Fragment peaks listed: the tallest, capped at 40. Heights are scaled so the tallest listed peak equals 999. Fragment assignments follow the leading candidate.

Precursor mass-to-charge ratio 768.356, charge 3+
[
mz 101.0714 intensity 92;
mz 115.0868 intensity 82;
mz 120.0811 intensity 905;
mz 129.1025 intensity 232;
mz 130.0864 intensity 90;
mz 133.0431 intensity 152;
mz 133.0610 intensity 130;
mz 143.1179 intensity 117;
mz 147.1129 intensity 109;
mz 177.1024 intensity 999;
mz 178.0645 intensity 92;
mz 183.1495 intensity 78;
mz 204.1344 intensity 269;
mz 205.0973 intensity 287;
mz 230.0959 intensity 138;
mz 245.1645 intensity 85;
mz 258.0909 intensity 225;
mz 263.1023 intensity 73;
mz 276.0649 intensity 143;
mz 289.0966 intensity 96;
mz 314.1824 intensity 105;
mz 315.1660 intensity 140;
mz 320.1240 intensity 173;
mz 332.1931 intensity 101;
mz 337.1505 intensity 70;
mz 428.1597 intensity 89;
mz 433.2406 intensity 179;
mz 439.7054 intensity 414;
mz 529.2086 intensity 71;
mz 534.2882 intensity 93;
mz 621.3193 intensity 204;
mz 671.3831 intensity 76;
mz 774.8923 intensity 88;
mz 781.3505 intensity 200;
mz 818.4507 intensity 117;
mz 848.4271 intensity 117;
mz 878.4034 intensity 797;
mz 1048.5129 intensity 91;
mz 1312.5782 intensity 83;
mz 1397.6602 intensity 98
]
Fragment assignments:
* 147.1129 = y1 +K
* 204.1344 = y2 +G
* 332.1931 = y3 +Q
* 433.2406 = y4 +T
* 534.2882 = y5 +T
* 621.3193 = y6 +S
* 781.3505 = y7 +C(+57.02)
* 878.4034 = y8 +P
* 439.7054 = y8++
* 1048.5129 = y10 +GL
* 774.8923 = y15++
* 848.4271 = y16++ +F
* 205.0973 = b2 +GF
* 320.1240 = b3 +D
* 1312.5782 = b12
* 129.1025 = y1-H2O
* 130.0864 = y1-NH3
* 314.1824 = y3-H2O
* 315.1660 = y3-NH3
* 177.1024 = a2
* 230.0959 = int(PC(+57.02)-CO)
* 258.0909 = int(PC(+57.02))
* 263.1023 = int(FD)
* 276.0649 = int(DC(+57.02))
* 289.0966 = int(C(+57.02)Q)
* 101.0714 = Imm-Q
* 120.0811 = Imm-F
* 133.0431 = Imm-C(cam)
ID: GFDC(+57.02)QFSSRGIGLPC(+57.02)STTQGK
Certainty: very high
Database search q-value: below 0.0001 | Source protein: Alpha-mannosidase 2 (Man2a1, P27046) | Measured neutral mass: 2302.046 Da

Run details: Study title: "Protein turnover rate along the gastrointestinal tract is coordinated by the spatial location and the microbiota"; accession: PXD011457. The analysed material came from Mus musculus. Experimental condition: fraction: SAX fraction pH 11. Proteins were digested with trypsin. MS/MS fragmentation: HCD.